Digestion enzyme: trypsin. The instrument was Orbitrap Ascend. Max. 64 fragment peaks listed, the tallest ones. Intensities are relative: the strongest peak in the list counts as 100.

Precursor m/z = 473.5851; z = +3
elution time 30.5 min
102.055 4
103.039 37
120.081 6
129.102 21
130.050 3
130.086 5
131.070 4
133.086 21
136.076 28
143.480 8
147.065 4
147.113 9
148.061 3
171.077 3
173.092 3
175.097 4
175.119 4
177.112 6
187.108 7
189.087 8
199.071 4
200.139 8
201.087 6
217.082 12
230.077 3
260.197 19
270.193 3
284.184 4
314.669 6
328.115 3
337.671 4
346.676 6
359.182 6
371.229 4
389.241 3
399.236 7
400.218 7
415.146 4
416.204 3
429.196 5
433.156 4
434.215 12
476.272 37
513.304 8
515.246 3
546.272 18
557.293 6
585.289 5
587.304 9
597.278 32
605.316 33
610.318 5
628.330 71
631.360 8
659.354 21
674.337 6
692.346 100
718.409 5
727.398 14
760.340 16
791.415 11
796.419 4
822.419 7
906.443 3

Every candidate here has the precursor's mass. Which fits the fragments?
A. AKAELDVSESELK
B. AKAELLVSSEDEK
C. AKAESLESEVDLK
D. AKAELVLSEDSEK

Which one? A, AKAELDVSESELK. The b and y ions that match come to 15 for A, 6 for B, 5 for C and 6 for D.

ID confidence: very high
Labelled peaks:
- y6, 692.346
- b6, 628.330
- y4, 476.272
- y5, 605.316
- y1-18, 129.102
- y2, 260.197
- b7, 727.398
- int. SE, 217.082
- y7, 791.415
- y1, 147.113
- y5-18, 587.304
- int. SE-28, 189.087
- b2, 200.139
- b5, 513.304
- int. VS, 187.108
- b4, 400.218
- y6(2+), 346.676
- b6(2+), 314.669
- y6-18, 674.337
- int. AE, 201.087
- int. AELD, 429.196
- y1-17, 130.086
- y6-18(2+), 337.671
- imm. E, 102.055
- y3-18, 371.229
- int. SE-18, 199.071
- int. SESE, 433.156
- b8-18, 796.419
- int. AE-28, 173.092
- y3, 389.241
- y8, 906.443